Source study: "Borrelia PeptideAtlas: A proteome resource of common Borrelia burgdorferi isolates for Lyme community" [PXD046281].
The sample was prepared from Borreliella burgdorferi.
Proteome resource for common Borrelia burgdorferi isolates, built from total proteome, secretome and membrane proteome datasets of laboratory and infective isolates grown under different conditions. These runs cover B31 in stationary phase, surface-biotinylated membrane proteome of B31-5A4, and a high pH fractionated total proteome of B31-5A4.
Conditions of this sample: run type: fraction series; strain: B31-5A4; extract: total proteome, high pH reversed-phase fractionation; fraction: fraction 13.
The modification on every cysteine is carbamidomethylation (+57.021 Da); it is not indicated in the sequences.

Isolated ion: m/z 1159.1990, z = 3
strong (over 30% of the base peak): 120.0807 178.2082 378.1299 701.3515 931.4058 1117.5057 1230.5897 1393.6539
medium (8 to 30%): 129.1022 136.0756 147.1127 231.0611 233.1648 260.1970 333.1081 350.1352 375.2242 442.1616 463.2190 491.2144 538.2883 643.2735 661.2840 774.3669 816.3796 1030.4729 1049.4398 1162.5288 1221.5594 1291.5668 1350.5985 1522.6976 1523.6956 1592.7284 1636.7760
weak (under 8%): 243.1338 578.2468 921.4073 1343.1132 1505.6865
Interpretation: N[Deamidated]DFISTLSSASSKADADELEYLSVDDYYDLK [0.99]
Modified residues: deamidation on N1
Formula: C152H227N33O60
Monoisotopic mass: 3474.5726 Da
Labelled peaks:
y1 147.1127
y2 260.1970
y3 375.2242
y4 538.2883
y5 701.3515
y6 816.3796
y7 931.4058
y8 1030.4729
y9 1117.5057
y10 1230.5897
y11 1393.6539
y12 1522.6976
b2 231.0611
b3 378.1299
b4 491.2144
b5 578.2468
y1-H2O 129.1022
b6-H2O 661.2840
b7-H2O 774.3669
a3 350.1352
a4 463.2190
int(EL) 243.1338
int(DYY) 442.1616
imm F 120.0807
imm Y 136.0756
y12 iso1 1523.6956